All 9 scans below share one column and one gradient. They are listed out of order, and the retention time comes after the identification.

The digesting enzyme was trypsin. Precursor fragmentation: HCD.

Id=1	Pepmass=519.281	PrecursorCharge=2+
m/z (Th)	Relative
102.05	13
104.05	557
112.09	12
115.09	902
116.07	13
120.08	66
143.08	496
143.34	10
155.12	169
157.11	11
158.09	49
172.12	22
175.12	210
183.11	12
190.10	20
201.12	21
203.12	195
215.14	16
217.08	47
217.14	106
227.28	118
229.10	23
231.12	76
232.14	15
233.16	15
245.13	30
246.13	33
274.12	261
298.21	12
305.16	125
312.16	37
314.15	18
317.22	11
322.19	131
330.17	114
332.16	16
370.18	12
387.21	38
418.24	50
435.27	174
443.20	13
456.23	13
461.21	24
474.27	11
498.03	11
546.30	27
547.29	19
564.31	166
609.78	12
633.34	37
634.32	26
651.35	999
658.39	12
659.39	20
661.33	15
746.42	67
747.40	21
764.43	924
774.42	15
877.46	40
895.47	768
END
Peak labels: 102.05 [immonium E] | 104.05 [immonium M] | 112.09 [immonium R-NH3] | 115.09 [a1] | 120.08 [immonium F] | 143.08 [b1] | 157.11 [y1-H2O] | 158.09 [y1-NH3] | 175.12 [y1] | 183.11 [internal LS-H2O] | 201.12 [internal LS] | 217.08 [internal SE] | 217.14 [internal ML-CO] | 245.13 [internal ML] | 246.13 [a2] | 274.12 [b2] | 305.16 [y2-NH3] | 312.16 [internal LSE-H2O] | 314.15 [internal MLS-H2O] | 322.19 [y2] | 330.17 [internal LSE] | 332.16 [internal MLS] | 387.21 [b3] | 418.24 [y3-NH3] | 435.27 [y3] | 456.23 [b4-H2O] | 461.21 [internal MLSE] | 546.30 [y4-H2O] | 547.29 [y4-NH3] | 564.31 [y4] | 633.34 [y5-H2O] | 634.32 [y5-NH3] | 651.35 [y5] | 746.42 [y6-H2O] | 747.40 [y6-NH3] | 764.43 [y6] | 877.46 [y7-H2O] | 895.47 [y7]
Possible sequences:
* (carb)-VMLSELFR [0.90]
Eluted at 81.6 min

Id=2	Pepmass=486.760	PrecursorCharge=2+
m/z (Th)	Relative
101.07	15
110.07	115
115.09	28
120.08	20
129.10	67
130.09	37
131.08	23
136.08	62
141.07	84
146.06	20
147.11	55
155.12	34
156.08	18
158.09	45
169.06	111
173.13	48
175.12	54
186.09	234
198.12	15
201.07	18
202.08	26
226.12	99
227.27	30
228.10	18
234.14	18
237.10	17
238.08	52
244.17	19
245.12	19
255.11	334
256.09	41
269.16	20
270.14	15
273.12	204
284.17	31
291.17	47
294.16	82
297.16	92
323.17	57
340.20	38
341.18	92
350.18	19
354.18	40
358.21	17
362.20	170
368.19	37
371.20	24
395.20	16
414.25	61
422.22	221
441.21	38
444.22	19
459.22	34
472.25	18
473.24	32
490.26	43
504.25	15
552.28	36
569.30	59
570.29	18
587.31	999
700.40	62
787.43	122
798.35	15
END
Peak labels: 101.07 [immonium Q] | 129.10 [y1-H2O] | 130.09 [y1-NH3] | 147.11 [y1] | 158.09 [a2] | 169.06 [b2-NH3] | 186.09 [b2] | 198.12 [internal PQ-CO] | 202.08 [internal NS] | 226.12 [internal PQ] | 234.14 [y2] | 245.12 [a3] | 255.11 [b3-H2O] | 256.09 [b3-NH3] | 273.12 [b3] | 291.17 [y3] | 294.16 [y6^2] | 297.16 [internal PQA] | 354.18 [internal PQAG] | 362.20 [y4] | 368.19 [b4-H2O] | 441.21 [internal PQAGS] | 472.25 [y5-H2O] | 473.24 [y5-NH3] | 490.26 [y5] | 569.30 [y6-H2O] | 570.29 [y6-NH3] | 587.31 [y6] | 700.40 [y7] | 787.43 [y8]
Possible sequences:
* ANSIPQAGSK [0.99]
Eluted at 5.2 min

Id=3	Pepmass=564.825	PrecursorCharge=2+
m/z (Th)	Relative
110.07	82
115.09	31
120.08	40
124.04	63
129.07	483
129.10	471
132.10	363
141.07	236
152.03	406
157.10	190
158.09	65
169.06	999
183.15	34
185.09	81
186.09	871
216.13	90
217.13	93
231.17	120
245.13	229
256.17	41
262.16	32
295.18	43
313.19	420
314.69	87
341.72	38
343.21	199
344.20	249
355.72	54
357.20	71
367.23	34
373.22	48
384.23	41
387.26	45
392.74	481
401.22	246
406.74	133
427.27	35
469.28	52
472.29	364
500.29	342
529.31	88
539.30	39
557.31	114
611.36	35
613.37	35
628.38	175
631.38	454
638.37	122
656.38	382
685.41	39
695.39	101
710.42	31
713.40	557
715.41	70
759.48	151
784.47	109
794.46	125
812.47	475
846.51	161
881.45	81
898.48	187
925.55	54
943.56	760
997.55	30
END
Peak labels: 120.08 [immonium F] | 132.10 [y1] | 158.09 [a2] | 169.06 [b2-NH3] | 186.09 [b2] | 231.17 [y2] | 256.17 [internal VGV] | 295.18 [internal PSK-H2O] | 313.19 [internal PSK] | 344.20 [internal PFV] | 373.22 [internal KPF] | 387.26 [y4] | 401.22 [internal PFVG] | 472.29 [y9^2] | 500.29 [internal PFVGV] | 557.31 [internal PSKPF] | 631.38 [y6] | 656.38 [internal PSKPFV] | 759.48 [y7] | 846.51 [y8] | 881.45 [b9-NH3] | 898.48 [b9] | 925.55 [y9-H2O] | 943.56 [y9] | 997.55 [b10]
Possible sequences:
* GQPSKPFVGVL [0.99]
Eluted at 36.1 min

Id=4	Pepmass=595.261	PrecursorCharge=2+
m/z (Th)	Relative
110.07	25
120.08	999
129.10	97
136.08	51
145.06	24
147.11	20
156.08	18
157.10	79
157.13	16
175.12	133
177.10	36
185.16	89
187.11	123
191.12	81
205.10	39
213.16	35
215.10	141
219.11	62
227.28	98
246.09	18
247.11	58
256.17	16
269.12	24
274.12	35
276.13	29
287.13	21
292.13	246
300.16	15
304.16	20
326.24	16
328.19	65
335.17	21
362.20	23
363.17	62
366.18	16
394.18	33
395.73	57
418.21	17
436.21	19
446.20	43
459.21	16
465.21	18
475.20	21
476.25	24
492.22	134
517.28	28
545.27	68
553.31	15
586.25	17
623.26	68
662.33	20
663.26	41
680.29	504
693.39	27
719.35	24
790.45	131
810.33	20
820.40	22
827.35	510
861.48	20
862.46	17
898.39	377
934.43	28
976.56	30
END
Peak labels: 120.08 [immonium F] | 145.06 [b2] | 175.12 [y1] | 177.10 [internal GF-CO] | 191.12 [internal FA-CO] | 205.10 [internal GF] | 219.11 [internal FA] | 246.09 [internal GMG] | 274.12 [b3-H2O] | 276.13 [internal GFA] | 287.13 [y2-NH3] | 292.13 [b3] | 304.16 [y2] | 335.17 [a4] | 363.17 [b4] | 366.18 [internal FAF] | 475.20 [y4-NH3] | 492.22 [y4] | 586.25 [precursor-H2O^2] | 623.26 [y5] | 663.26 [y6-NH3] | 680.29 [y6] | 810.33 [y7-NH3] | 827.35 [y7] | 898.39 [y8]
Possible sequences:
* SGFAFGMGMER [0.99]
Eluted at 42.7 min

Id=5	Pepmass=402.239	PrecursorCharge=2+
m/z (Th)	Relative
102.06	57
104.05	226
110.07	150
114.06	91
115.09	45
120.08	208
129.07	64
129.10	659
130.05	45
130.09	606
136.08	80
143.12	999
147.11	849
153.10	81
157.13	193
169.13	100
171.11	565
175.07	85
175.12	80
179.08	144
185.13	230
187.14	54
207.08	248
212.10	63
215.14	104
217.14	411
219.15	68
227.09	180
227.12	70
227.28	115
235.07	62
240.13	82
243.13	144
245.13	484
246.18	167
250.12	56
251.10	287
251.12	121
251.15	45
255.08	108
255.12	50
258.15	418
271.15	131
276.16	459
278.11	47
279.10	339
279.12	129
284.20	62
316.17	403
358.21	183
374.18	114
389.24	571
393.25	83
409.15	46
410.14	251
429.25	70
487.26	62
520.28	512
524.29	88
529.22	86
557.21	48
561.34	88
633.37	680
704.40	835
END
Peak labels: 102.06 [immonium E] | 104.05 [immonium M] | 129.10 [y1-H2O] | 130.09 [y1-NH3] | 143.12 [a2] | 147.11 [y1] | 153.10 [b2-H2O] | 157.13 [internal AL-CO] | 171.11 [b2] | 185.13 [internal AL] | 215.14 [internal LE-CO] | 217.14 [internal LM-CO] | 243.13 [internal LE] | 245.13 [internal LM] | 258.15 [y2-H2O] | 276.16 [y2] | 284.20 [b3] | 316.17 [internal ALM] | 374.18 [internal MLE] | 389.24 [y3] | 429.25 [internal ALML] | 487.26 [internal LMLE] | 520.28 [y4] | 633.37 [y5] | 704.40 [y6]
Possible sequences:
* VALMLEK [0.99]
Eluted at 23.5 min

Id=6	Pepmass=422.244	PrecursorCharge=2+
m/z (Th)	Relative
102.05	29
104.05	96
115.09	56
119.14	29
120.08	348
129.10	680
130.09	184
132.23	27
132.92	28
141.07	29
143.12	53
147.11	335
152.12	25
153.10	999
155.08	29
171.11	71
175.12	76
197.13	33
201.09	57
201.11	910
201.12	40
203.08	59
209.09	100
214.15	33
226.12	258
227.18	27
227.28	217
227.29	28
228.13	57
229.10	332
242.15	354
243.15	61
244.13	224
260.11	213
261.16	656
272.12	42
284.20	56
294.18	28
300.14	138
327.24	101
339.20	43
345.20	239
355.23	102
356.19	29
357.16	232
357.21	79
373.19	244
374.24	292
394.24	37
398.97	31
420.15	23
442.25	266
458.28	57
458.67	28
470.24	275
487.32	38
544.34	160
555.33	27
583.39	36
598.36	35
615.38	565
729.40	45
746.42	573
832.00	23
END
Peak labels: 104.05 [immonium M] | 129.10 [y1-H2O] | 130.09 [y1-NH3] | 143.12 [internal GL-CO] | 147.11 [y1] | 171.11 [internal GL] | 201.11 [a2] | 203.08 [internal MA] | 227.18 [internal LI] | 228.13 [internal IN] | 229.10 [b2] | 242.15 [internal AGL] | 243.15 [y2-H2O] | 244.13 [y2-NH3] | 260.11 [internal MAG] | 261.16 [y2] | 284.20 [internal GLI] | 300.14 [b3] | 355.23 [internal AGLI] | 357.16 [b4] | 357.21 [y3-NH3] | 373.19 [internal MAGL] | 374.24 [y3] | 442.25 [a5] | 470.24 [b5] | 487.32 [y4] | 544.34 [y5] | 598.36 [y6-NH3] | 615.38 [y6] | 729.40 [y7-NH3] | 746.42 [y7]
Possible sequences:
* PMAGLINK [0.99]
Eluted at 80.5 min

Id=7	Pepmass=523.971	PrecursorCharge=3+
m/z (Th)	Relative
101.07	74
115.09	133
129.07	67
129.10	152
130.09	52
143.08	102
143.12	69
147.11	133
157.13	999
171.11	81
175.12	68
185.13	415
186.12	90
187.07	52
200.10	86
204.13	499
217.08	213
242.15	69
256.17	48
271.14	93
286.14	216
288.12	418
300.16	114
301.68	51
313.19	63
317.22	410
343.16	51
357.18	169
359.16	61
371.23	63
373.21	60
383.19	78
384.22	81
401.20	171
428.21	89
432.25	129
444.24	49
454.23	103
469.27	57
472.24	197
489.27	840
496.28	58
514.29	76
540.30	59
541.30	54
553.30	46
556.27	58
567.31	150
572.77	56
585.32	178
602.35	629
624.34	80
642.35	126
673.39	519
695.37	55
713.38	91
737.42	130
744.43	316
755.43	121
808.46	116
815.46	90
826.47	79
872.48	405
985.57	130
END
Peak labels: 101.07 [internal GA-CO] | 115.09 [internal AA-CO] | 129.07 [internal GA] | 129.10 [y1-H2O] | 130.09 [y1-NH3] | 143.08 [internal AA] | 143.12 [internal LG-CO] | 147.11 [y1] | 157.13 [a2] | 171.11 [internal LG] | 185.13 [b2] | 186.12 [y2-H2O] | 187.07 [internal DA] | 200.10 [internal GAA] | 204.13 [y2] | 217.08 [internal TD] | 242.15 [internal LGA] | 256.17 [internal AAL] | 271.14 [internal GAAA] | 286.14 [internal LGD] | 288.12 [internal TDA] | 300.16 [internal DAL] | 301.68 [y6^2] | 313.19 [internal LGAA] | 317.22 [y3] | 343.16 [internal GDIG] | 357.18 [internal ALGD] | 373.21 [a4] | 383.19 [b4-H2O] | 401.20 [b4] | 432.25 [y4] | 444.24 [a5] | 454.23 [b5-H2O] | 472.24 [b5] | 489.27 [y5] | 567.31 [b6-H2O] | 585.32 [b6] | 602.35 [y6] | 673.39 [y7] | 737.42 [b8-H2O] | 744.43 [y8] | 755.43 [b8] | 808.46 [b9-H2O] | 815.46 [y9] | 826.47 [b9] | 872.48 [y10] | 985.57 [y11]
Possible sequences:
* ALTDALLGAAALGDIGK [0.90]
Eluted at 71.6 min

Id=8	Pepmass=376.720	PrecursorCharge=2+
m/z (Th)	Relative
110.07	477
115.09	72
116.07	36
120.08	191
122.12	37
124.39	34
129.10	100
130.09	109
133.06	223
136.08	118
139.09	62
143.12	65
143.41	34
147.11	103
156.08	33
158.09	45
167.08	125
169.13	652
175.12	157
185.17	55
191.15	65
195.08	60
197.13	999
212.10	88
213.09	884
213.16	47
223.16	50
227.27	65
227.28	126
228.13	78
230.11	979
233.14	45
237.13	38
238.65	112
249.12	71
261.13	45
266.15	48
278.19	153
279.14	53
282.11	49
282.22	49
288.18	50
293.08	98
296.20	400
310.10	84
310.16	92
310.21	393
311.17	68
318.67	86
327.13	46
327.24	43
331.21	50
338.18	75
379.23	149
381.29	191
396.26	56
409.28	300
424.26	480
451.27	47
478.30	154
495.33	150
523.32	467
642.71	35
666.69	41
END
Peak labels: 133.06 [y1] | 169.13 [a2] | 185.17 [internal VI-CO] | 197.13 [b2] | 212.10 [y2-H2O] | 213.09 [y2-NH3] | 213.16 [internal VI] | 228.13 [internal IN] | 230.11 [y2] | 278.19 [b3-H2O] | 296.20 [b3] | 310.21 [internal PVI] | 327.13 [y3-NH3] | 381.29 [a4] | 409.28 [b4] | 424.26 [internal PVIN] | 495.33 [a5] | 523.32 [b5]
Possible sequences:
* VPVINPN [0.90]
Eluted at 23.7 min

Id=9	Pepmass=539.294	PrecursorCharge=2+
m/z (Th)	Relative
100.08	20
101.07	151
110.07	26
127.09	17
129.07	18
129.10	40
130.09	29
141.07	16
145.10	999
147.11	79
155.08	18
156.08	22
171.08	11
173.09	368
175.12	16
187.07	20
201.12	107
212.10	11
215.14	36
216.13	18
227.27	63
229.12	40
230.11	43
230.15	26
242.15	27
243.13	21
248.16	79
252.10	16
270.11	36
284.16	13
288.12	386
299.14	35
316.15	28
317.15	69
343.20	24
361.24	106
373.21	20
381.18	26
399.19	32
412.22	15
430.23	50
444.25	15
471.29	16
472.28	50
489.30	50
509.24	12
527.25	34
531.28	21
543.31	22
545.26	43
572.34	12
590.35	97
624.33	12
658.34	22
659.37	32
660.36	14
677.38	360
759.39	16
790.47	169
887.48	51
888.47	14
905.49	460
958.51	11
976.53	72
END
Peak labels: 101.07 [immonium Q] | 129.10 [y1-H2O] | 130.09 [y1-NH3] | 145.10 [a2] | 147.11 [y1] | 155.08 [b2-H2O] | 173.09 [b2] | 187.07 [internal AD] | 201.12 [internal LS] | 212.10 [internal TQ-H2O] | 215.14 [internal LT] | 229.12 [internal DL] | 230.11 [internal TQ] | 230.15 [y2-H2O] | 242.15 [internal QL] | 248.16 [y2] | 270.11 [b3-H2O] | 288.12 [b3] | 299.14 [internal STQ-H2O] | 316.15 [internal DLS] | 317.15 [internal STQ] | 343.20 [internal TQL] | 361.24 [y3] | 430.23 [internal LSTQ] | 444.25 [y8-H2O^2] | 471.29 [y4-H2O] | 472.28 [y4-NH3] | 489.30 [y4] | 572.34 [y5-H2O] | 590.35 [y5] | 659.37 [y6-H2O] | 660.36 [y6-NH3] | 677.38 [y6] | 790.47 [y7] | 887.48 [y8-H2O] | 888.47 [y8-NH3] | 905.49 [y8] | 976.53 [y9]
Possible sequences:
* TADLSTQLTK [0.99]
Eluted at 18.3 min